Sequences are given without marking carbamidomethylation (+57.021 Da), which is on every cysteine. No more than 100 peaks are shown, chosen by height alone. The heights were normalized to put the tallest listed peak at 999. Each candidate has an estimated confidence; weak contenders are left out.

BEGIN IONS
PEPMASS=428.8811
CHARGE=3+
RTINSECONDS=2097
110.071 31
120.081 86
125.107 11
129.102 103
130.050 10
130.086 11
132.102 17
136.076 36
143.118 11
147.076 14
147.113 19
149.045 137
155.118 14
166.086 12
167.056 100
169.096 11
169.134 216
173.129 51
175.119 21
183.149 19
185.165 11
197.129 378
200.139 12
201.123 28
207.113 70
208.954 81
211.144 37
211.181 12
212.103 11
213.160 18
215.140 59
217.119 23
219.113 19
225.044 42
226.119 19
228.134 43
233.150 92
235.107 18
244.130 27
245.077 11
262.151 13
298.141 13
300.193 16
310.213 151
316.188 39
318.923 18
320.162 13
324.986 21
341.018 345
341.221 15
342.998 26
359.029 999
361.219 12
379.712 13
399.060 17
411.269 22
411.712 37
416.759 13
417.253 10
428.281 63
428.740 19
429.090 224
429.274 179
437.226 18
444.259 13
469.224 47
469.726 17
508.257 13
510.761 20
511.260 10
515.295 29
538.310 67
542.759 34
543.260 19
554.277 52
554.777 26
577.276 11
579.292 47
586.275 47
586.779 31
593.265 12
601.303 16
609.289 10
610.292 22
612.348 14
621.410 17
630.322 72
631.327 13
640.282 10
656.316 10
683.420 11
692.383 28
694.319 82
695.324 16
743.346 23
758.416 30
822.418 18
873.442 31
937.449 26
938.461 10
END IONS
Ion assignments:
y1 175.119
y2 262.151
y3 361.219
y4 508.257
y5 579.292
y6 694.319
y7 822.418
y7++ 411.712
y8 937.449
y8++ 469.224
y9++ 542.759
y10++ 586.275
b2 201.123
y4-CH4SO 444.259
y5-CH4SO 515.295
y6-CH4SO 630.322
y7-CH4SO 758.416
y7-CH4SO++ 379.712
y8-CH4SO 873.442
y8-CH4SO++ 437.226
y9-CH4SO++ 510.761
y10-CH4SO++ 554.277
a2 173.129
immonium F 120.081
y8++ M+1 469.726
y9-CH4SO++ M+1 511.260
y9++ M+1 543.260
y10-CH4SO++ M+1 554.777
y10++ M+1 586.779
y6-CH4SO M+1 631.327
y6 M+1 695.324
y8 M+1 938.461
Suggested sequence: LSFDKDAM(ox)VSR
Probability: 90%
Alternatives: none found
PTMs: oxidation on M8 | Chemical formula: C54H89N15O19S | Intensity explained: 19% | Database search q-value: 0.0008 | Protein match: Transaldolase (taldo1, Q6P6Y0) | Location: 111-121 | Species: Danio rerio | Observed mass: 1283.621 Da | Order not fixed by the main ion series: none

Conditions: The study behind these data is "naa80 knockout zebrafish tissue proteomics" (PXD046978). The biological material was derived from Danio rerio. Experimental condition: material: gut; genotype: wild type. Enzymatic digestion was performed using trypsin. Instrument = Orbitrap Exploris 480; fragmentation = HCD.